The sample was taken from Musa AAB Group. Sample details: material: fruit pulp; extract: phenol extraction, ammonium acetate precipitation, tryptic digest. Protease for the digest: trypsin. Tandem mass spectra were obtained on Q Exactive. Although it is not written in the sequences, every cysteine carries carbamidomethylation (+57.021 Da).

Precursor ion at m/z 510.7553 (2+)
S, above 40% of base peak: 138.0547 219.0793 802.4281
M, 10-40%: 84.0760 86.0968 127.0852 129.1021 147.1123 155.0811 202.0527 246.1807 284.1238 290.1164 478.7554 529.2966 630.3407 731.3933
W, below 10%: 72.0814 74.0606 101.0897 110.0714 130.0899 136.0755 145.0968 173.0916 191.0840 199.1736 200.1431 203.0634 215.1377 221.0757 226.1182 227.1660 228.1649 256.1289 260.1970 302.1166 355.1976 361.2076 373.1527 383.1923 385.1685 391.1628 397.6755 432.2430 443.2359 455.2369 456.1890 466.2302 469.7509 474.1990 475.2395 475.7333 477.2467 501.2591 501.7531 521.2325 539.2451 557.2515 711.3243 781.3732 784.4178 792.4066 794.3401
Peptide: AM[Oxidation]ATTPADVK
Confidence in the match: 99%
Modifications: oxidation on M2
Monoisotopic mass: 1019.4957 Da
Precursor error: +0.3 ppm
Cleavages seen: 9 of 9
Protein: (wild Malaysian banana) hypothetical protein (GSMUA_324010.1, A0A804KYL6)
Observed mass: 1019.496 Da
Order not shown by the fragments: none
Peak assignments:
72.0814	immonium V
74.0606	immonium T
129.1021	y1-18
145.0968	int. AT-28
147.1123	y1
155.0811	b2-64
173.0916	int. AT
191.0840	a2
219.0793	b2
226.1182	b3-64
246.1807	y2
284.1238	int. PAD
290.1164	b3
361.2076	y3
373.1527	b4-18
383.1923	int. PADV
385.1685	int. TPAD
391.1628	b4
432.2430	y4
443.2359	y9-64^2
466.2302	y9-18^2
474.1990	b5-18
475.2395	y9^2
478.7554	prec-64^2
501.7531	prec-18^2
529.2966	y5
630.3407	y6
711.3243	b8-64
731.3933	y7
784.4178	y8-18
802.4281	y8